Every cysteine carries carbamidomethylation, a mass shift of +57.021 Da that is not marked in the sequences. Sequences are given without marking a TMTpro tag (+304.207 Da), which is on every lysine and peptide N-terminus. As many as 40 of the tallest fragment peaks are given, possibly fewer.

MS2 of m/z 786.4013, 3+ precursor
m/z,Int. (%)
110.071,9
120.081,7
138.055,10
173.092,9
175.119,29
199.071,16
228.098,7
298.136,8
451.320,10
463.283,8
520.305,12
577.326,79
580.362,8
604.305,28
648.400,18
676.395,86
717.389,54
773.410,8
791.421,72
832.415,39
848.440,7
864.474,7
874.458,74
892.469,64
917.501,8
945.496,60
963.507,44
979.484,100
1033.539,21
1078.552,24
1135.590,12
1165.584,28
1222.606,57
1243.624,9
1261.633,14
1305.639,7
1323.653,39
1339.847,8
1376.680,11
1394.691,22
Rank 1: GTGGVDTAATGSVFDISNLDR (prob. 99%)
Modified residues: only the fixed ones
Calculated monoisotopic mass: 2356.1831 Da
Mass error: -0.4 ppm
Matched intensity: 89%
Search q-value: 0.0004
Protein match: Creatine kinase U-type, mitochondrial (Ckmt1, Q5BJT9)
Location: 355-375
Order not shown by the fragments: G1-T2, S17-D20
Matched peaks: 120.081 -> immonium F, 173.092 -> int(TA), 175.119 -> y1, 463.283 -> b2, 520.305 -> b3, 577.326 -> b4, 604.305 -> y5, 648.400 -> a5, 676.395 -> b5, 717.389 -> y6, 773.410 -> b6-H2O, 791.421 -> b6, 832.415 -> y7, 864.474 -> a7, 874.458 -> b7-H2O, 892.469 -> b7, 945.496 -> b8-H2O, 963.507 -> b8, 979.484 -> y8, 1078.552 -> y9, 1135.590 -> b10, 1165.584 -> y10, 1222.606 -> y11, 1261.633 -> b12-H2O, 1305.639 -> y12-H2O, 1323.653 -> y12, 1376.680 -> y13-H2O, 1394.691 -> y13

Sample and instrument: Source organism: Rattus norvegicus. The sample: material: hippocampus; time: young adult (8 weeks old at start); tmt mix: ethanol gavage and water gavage rats; fraction: 20. The protease here was trypsin. Run on Q Exactive HF.